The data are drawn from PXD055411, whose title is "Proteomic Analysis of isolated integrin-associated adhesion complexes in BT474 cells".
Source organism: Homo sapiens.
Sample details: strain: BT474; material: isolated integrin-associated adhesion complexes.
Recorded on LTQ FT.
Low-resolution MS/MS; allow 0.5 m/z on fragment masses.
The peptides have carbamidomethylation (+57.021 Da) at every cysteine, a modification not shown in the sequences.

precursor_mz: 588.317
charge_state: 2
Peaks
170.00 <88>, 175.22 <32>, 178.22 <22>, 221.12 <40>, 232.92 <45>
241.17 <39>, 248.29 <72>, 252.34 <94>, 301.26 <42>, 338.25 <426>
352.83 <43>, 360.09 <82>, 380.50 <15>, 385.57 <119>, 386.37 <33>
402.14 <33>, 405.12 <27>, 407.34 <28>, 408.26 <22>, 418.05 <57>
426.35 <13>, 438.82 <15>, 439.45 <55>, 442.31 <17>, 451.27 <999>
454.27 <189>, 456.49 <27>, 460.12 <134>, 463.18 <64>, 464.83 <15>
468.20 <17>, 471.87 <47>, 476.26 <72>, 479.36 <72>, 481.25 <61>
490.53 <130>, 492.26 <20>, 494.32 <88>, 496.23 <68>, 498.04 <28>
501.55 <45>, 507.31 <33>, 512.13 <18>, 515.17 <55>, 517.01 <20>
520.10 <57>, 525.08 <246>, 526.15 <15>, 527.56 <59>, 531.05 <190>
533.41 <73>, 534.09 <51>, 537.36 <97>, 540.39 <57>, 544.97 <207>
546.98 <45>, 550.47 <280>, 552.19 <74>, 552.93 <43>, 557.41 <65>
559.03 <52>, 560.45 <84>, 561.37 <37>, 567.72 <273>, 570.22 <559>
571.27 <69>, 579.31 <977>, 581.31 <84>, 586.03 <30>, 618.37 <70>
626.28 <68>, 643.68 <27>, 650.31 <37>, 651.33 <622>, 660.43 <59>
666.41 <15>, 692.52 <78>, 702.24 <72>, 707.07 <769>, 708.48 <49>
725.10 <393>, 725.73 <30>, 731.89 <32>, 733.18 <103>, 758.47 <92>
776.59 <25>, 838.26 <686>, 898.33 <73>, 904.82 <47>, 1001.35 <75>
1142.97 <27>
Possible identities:
1) [Ammonia-loss]-QINWTVLYR (prob. 98%)
Modified residues: ammonia loss on the N-terminus; Calculated monoisotopic mass: 1174.6135 Da; Cleavages seen: 5 of 8; Source protein: Large ribosomal subunit protein eL24 (RPL24, P83731); Neutral mass: 1174.619 Da; Order not shown by the fragments: Q1-W4
Peak assignments:
  175.22 y1
  338.25 y2
  451.27 y3
  550.47 y4
  651.33 y5
  525.08 b4
  626.28 b5
  725.10 b6
  838.26 b7
  1001.35 b8
  507.31 b4-H2O
  579.31 precursor-H2O++
  526.15 b4 iso1